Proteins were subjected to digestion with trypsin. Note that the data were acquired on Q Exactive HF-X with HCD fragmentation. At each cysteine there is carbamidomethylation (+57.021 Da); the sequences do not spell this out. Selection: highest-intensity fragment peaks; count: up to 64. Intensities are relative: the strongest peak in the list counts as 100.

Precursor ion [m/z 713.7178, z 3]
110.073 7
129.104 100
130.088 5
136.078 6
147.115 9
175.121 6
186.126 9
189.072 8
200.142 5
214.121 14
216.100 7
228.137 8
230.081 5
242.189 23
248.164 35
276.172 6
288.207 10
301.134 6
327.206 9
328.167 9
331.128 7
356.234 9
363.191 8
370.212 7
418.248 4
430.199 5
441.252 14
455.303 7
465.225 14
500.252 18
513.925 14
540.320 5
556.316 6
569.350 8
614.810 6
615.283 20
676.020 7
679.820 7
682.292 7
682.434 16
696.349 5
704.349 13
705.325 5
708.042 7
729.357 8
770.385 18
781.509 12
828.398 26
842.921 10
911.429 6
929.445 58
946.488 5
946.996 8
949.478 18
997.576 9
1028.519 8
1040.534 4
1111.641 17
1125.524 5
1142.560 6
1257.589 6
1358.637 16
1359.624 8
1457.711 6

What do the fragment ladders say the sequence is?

A precursor at m/z 713.7178 with charge 3+ means a neutral mass of 2138.132 Da.

y ladder, read from the C-terminal end, beginning with water plus a proton (19.018):
y1 147.115: +128.097 = K
y2 248.164: +101.049 = T
y3 363.191: +115.027 = D
y4 500.252: +137.061 = H
y5 615.283: +115.031 = D
y7 828.398: +213.115 = a gap that could be G + R, or N + V
y8 929.445: +101.047 = T
y9 1028.519: +99.074 = V
y10 1142.560: +114.041 = N
y11 1257.589: +115.029 = D
y12 1358.637: +101.048 = T
y13 1457.711: +99.074 = V
From the final y ion to the whole peptide (MH+): 681.43 = unidentified residues

The b ions, taken from the N-terminus, build up from a proton (1.007):
b2 242.189: +241.182 = a gap that could be K + L/I
b3 356.234: +114.045 = N
b4 455.303: +99.069 = V
b5 569.350: +114.047 = N
b6 682.434: +113.084 = L/I
b7 781.509: +99.075 = V
b9 997.576: +216.067 = a gap that could be D + T, or E + S

What the steps support is [gap 241.182]NVNLVTDNVT[gap 213.115]DHDTK; they leave the rest open. L is written for L/I.

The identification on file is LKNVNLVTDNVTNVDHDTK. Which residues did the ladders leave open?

- LK: calculated 241.179, observed 241.182
- NV: calculated 213.111, observed 213.115
Its calculated mass is 2138.097 Da, and the precursor gives 2138.132.

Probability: 99%
Interpreted peaks: y1 at 147.12, y2 at 248.16, y3 at 363.19, y4 at 500.25, y5 at 615.28, y7 at 828.40, y8 at 929.45, y8++ at 465.23, y9 at 1028.52, y10 at 1142.56, y11 at 1257.59, y12 at 1358.64, y12++ at 679.82, y13 at 1457.71, y13++ at 729.36, y15++ at 842.92, y17++ at 949.48, y18+++ at 676.02, b2 at 242.19, b3 at 356.23, b4 at 455.30, b5 at 569.35, b6 at 682.43, b7 at 781.51, b9 at 997.58, b10++ at 556.32, b17++ at 946.49, y1-H2O at 129.10, y1-NH3 at 130.09, y6-H2O at 696.35, y8-H2O at 911.43, y10-NH3 at 1125.52, b5-H2O++ at 276.17, precursor-NH3+++ at 708.04, int. NV-CO at 186.13, int. NL-CO at 200.14, int. NV at 214.12, int. TN at 216.10, int. NL at 228.14, int. DN at 230.08, int. VNL at 327.21, int. NVN at 328.17, int. TDN at 331.13, int. VTDN at 430.20, int. NVNL at 441.25, Imm-H at 110.07, b17++ isotope at 947.00